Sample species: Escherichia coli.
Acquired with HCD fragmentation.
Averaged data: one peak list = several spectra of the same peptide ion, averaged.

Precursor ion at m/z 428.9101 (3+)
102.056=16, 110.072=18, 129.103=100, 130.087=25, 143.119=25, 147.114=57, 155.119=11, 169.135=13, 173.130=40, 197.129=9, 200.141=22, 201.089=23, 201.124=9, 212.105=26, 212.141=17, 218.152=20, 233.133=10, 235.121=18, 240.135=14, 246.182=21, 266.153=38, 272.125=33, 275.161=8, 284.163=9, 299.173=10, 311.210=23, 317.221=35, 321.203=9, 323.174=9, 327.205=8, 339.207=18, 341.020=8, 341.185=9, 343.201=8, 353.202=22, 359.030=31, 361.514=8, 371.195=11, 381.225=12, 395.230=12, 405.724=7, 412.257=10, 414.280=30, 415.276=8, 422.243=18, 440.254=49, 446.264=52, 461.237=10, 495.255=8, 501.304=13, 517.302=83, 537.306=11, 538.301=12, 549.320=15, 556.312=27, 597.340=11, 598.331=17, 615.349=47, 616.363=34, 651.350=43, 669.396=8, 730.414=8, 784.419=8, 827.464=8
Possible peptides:
  AKGLEGIN(deam)SPVAK, 99%
Calculated mass: 1283.7085 Da
Backbone bonds with an ion: 8 of 12
Organism: Escherichia coli
Order not shown by the fragments: A1-K2, G3-G6
Annotation:
147.114 → y1
218.152 → y2
317.221 → y3
414.280 → y4
501.304 → y5
200.141 → b2
556.312 → b6
669.396 → b7
784.419 → b8
129.103 → y1-H2O
130.087 → y1-NH3
201.124 → y2-NH3
598.331 → y6-H2O
240.135 → b3-NH3
538.301 → b6-H2O
266.153 → internal-SPV-H2O
284.163 → internal-SPV
102.056 → immonium E
Further peaks fit a co-eluting peptide: VGTVTPNVAEAVK, 3+, precursor 428.91. Ions: y2 246.182, y4 446.264, y5 517.302, y6 616.363, y7 730.414, y8 827.464